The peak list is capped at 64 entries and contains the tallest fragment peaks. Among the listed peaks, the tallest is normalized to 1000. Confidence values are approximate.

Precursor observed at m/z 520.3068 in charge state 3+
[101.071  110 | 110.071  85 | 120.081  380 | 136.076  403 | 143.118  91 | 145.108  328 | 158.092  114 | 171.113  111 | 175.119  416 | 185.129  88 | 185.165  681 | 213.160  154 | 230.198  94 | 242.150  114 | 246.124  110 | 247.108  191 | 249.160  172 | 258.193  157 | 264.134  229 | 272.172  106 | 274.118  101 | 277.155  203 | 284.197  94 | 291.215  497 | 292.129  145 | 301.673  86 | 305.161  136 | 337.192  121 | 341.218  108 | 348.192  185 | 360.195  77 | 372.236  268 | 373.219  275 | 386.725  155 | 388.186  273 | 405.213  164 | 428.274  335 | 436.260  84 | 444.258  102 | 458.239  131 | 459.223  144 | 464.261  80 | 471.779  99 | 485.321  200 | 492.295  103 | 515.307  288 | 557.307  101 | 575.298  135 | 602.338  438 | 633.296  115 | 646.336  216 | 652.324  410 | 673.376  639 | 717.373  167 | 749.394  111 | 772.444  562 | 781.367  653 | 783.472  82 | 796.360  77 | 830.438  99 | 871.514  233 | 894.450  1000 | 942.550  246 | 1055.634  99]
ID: VIQYLAVVASSHK[iTRAQ4plex]
Estimated confidence: 0.99
Mods: an iTRAQ 4-plex tag on K13
Calculated monoisotopic mass: 1557.9001 Da
Mass error: -1.0 ppm
Share of listed intensity explained: 44%
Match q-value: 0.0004
Source protein: Myosin-11 (Myh11, O08638)
Position in protein: 191-203
Organism: Mus musculus
Observed mass: 1557.899 Da
Fragment annotation: immonium Q at 101.071, immonium H at 110.071, immonium Y at 136.076, tag ion at 145.108, a(2) at 185.165, b(2) at 213.160, internal LAV at 284.197, y(1) at 291.215, y(4)^2 at 301.673, y(5)^2 at 337.192, b(3) at 341.218, internal YLA at 348.192, y(6)^2 at 386.725, internal IQY at 405.213, y(2) at 428.274, y(7)^2 at 436.260, y(8)^2 at 471.779, y(3) at 515.307, y(4) at 602.338, y(5) at 673.376, y(6) at 772.444, y(7) at 871.514, y(8) at 942.550, y(9) at 1055.634

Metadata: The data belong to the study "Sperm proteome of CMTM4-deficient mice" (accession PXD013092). Organism: Mus musculus. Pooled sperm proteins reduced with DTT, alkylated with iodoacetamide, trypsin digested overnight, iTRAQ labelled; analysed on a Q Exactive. Sample details: material: sperm; itraq mix: Cmtm4 knockout and wild type. Enzyme: trypsin. Mass spectrometer used: Q Exactive.